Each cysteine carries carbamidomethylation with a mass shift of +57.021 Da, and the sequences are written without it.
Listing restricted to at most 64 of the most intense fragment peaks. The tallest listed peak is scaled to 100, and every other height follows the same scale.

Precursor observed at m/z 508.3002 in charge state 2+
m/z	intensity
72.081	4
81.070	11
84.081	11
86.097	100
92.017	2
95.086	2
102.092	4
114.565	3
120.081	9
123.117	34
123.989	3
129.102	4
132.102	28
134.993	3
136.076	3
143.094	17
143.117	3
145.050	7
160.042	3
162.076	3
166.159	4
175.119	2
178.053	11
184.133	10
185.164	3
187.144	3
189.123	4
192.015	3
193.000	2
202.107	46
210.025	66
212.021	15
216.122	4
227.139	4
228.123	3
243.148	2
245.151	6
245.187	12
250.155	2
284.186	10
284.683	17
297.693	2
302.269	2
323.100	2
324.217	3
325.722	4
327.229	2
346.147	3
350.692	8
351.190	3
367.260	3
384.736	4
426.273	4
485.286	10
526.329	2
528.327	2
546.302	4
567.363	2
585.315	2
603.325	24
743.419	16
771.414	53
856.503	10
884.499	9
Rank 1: RLFEGPALL
Probability correct: 98%
Mods: none; Molecular formula: C48H78N12O12; Precursor error: -0.4 ppm; Intensity explained: 42%; Bond coverage: 5 of 8; Source protein: Uncharacterized protein (Esi_0000_0368, D8LBC1); Position in protein: 71-79; Protein's organism: Ectocarpus siliculosus; Neutral mass: 1014.586 Da; Cleavage: one end was not made by the enzyme; Stretches of unproven order: R1-E4
Explained peaks: 86.097: immonium L/I | 120.081: immonium F | 132.102: y1 | 245.187: y2 | 350.692: b6(2+) | 546.302: b4 | 585.315: b5-18 | 603.325: b5 | 743.419: a7 | 771.414: b7 | 856.503: a8 | 884.499: b8

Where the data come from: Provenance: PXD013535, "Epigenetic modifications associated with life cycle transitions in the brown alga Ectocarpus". Sample organism: Ectocarpus siliculosus. Sample details: strain: Ec32; material: histones from isolated nuclei; extract: acid-extracted histones, SDS-PAGE gel band, protease digest. The protease used was trypsin. Recorded with HCD fragmentation (instrument: Q Exactive HF-X).